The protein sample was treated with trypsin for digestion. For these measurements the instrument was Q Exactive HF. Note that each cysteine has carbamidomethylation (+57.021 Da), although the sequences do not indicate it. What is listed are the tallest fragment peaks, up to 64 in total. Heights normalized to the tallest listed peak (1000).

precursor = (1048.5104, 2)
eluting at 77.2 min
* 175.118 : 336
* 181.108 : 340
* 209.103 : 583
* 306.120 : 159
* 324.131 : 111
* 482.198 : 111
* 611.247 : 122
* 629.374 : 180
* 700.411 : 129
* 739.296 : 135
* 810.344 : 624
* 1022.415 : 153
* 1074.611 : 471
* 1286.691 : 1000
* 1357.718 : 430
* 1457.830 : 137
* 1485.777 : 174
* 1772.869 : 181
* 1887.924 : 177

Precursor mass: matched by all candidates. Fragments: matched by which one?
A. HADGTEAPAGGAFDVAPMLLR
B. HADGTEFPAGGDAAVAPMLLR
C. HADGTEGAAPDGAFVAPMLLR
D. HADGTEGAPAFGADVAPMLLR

Selected: C, HADGTEGAAPDGAFVAPMLLR. The b and y ions that match come to 10 for A, 10 for B, 16 for C and 12 for D.

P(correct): 90%
Matched peaks: 175.118: y1 | 181.108: a2 | 209.103: b2 | 306.120: b3-H2O | 324.131: b3 | 482.198: b5 | 611.247: b6 | 629.374: y5 | 700.411: y6 | 739.296: b8 | 810.344: b9 | 1022.415: b11 | 1074.611: y10 | 1286.691: y12 | 1357.718: y13 | 1485.777: y15 | 1772.869: y18 | 1887.924: y19